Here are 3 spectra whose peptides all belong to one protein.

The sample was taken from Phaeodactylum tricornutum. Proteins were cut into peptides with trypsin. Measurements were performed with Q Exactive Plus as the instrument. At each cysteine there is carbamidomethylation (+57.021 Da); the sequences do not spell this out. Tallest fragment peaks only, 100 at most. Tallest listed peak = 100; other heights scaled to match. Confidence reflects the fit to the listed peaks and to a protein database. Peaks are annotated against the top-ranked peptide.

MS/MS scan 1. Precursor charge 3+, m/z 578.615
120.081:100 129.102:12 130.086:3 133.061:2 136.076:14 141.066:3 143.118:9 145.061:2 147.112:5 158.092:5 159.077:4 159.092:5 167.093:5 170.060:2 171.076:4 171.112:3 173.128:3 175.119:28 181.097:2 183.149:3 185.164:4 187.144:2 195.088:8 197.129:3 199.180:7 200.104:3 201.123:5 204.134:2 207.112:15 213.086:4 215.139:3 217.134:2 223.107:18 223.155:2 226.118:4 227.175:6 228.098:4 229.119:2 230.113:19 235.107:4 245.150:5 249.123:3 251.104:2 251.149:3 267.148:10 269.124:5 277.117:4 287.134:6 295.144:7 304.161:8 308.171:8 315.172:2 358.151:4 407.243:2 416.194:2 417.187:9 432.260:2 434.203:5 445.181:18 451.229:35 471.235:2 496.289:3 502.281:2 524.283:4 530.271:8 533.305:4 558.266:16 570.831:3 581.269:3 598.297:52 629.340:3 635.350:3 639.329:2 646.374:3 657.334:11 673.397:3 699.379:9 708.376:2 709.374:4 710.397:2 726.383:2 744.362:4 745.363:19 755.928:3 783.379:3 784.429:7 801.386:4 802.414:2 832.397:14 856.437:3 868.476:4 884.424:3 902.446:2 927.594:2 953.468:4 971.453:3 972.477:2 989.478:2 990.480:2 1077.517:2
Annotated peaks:
- 175.119: y1 +R
- 304.161: y2 +E
- 451.229: y3 +F
- 226.118: y3(2+)
- 598.297: y4 +F
- 745.363: y5 +F
- 832.397: y6 +S
- 251.104: b2 +SY
- 445.181: b4 +GH
- 558.266: b5 +I
- 657.334: b6 +V
- 744.362: b7 +S
- 801.386: b8 +G
- 158.092: y1-NH3
- 287.134: y2-NH3
- 434.203: y3-NH3
- 581.269: y4-NH3
- 639.329: b6-H2O
- 783.379: b8-H2O
- 884.424: b9-H2O
- 971.453: b10-H2O
- 223.107: a2
- 417.187: a4
- 530.271: a5
- 629.340: a6
- 141.066: int(GT-H2O)
- 145.061: int(SG)
- 159.077: int(GT)
- 167.093: int(GH-CO)
- 195.088: int(GH)
- 207.112: int(SF-CO)
- 223.155: int(HI-CO)
- 235.107: int(SF)
- 249.123: int(FE-CO)
- 251.149: int(HI)
- 267.148: int(FF-CO)
- 277.117: int(FE)
- 295.144: int(FF)
- 308.171: int(GHI)
- 358.151: int(YGH)
- 471.235: int(YGHI)
- 120.081: immonium F
- 136.076: immonium Y
ID: SYGHIVSGTSFFFER (almost certain)

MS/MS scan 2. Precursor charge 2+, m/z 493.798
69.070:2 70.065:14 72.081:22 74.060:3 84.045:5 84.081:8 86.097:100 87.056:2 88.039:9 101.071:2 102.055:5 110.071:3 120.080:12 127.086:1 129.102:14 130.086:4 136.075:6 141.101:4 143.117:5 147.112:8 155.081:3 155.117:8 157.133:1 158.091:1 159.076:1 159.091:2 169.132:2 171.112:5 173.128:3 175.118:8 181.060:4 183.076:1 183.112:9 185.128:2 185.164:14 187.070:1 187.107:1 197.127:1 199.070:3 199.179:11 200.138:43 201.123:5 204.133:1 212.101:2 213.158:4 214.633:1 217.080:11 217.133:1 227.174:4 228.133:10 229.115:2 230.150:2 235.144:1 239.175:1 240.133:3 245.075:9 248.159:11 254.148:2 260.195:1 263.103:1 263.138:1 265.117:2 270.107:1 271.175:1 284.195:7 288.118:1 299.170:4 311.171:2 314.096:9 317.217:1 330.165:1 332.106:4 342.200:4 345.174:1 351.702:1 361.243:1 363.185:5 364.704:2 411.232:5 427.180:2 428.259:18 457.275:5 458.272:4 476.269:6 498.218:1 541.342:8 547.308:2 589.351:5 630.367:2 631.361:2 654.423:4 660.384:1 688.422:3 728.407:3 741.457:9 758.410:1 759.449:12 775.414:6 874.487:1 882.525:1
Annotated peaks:
- 147.112: y1 +K
- 248.159: y2 +T
- 363.185: y3 +D
- 476.269: y4 +L
- 589.351: y5 +L
- 688.422: y6 +V
- 759.449: y7 +A
- 228.133: b2 +NI
- 299.170: b3 +A
- 129.102: y1-H2O
- 130.086: y1-NH3
- 230.150: y2-H2O
- 345.174: y3-H2O
- 428.259: y8-NH3(2+)
- 87.056: a1
- 200.138: a2
- 271.175: a3
- 143.117: int(AV-CO)
- 157.133: int(IA-CO)
- 171.112: int(AV)
- 185.128: int(IA)
- 185.164: int(VL-CO)
- 199.070: int(DT-H2O)
- 199.179: int(LL-CO)
- 201.123: int(LD-CO)
- 213.158: int(VL)
- 217.080: int(DT)
- 227.174: int(LL)
- 229.115: int(LD)
- 284.195: int(IAV)
- 330.165: int(LDT)
- 342.200: int(LLD)
- 72.081: immonium V
- 74.060: immonium T
- 84.081: immonium K-NH3
- 86.097: immonium L/I
- 88.039: immonium D
ID: NIAVLLDTK (almost certain)

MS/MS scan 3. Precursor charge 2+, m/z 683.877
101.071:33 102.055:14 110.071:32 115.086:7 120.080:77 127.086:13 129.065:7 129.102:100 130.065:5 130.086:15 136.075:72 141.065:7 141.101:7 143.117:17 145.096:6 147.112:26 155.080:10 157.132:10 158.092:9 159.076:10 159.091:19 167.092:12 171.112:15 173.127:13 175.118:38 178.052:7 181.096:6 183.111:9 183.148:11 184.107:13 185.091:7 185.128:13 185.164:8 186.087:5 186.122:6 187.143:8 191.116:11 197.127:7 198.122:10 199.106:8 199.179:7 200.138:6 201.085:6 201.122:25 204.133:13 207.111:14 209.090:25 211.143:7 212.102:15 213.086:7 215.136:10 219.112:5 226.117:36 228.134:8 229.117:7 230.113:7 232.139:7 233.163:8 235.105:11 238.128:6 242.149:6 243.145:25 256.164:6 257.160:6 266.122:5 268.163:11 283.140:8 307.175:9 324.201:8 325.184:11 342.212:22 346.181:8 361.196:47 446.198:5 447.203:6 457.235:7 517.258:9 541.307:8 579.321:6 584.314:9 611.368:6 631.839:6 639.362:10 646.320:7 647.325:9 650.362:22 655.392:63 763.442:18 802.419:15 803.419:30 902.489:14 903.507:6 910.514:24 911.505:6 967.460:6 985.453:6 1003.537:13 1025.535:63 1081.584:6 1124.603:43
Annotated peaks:
- 175.118: y1 +R
- 579.321: y5
- 650.362: y6 +A
- 763.442: y7 +I
- 910.514: y8 +F
- 1025.535: y9 +D
- 1124.603: y10 +V
- 243.145: b2 +NK
- 342.212: b3 +V
- 457.235: b4 +D
- 158.092: y1-NH3
- 257.160: y2-NH3
- 226.117: b2-NH3
- 324.201: b3-H2O
- 325.184: b3-NH3
- 212.102: int(AAS-H2O)
- 230.113: int(AAS)
- 256.164: int(IAA)
- 120.080: immonium F
ID: NKVDFIAASFVR (almost certain)

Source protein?
Pyruvate kinase (PK4, Q2TSW7).

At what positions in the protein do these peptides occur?
NIAVLLDTK (92-100), NKVDFIAASFVR (220-231), SYGHIVSGTSFFFER (517-531).

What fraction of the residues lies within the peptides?
Coverage: 36 of 539 residues, 7%.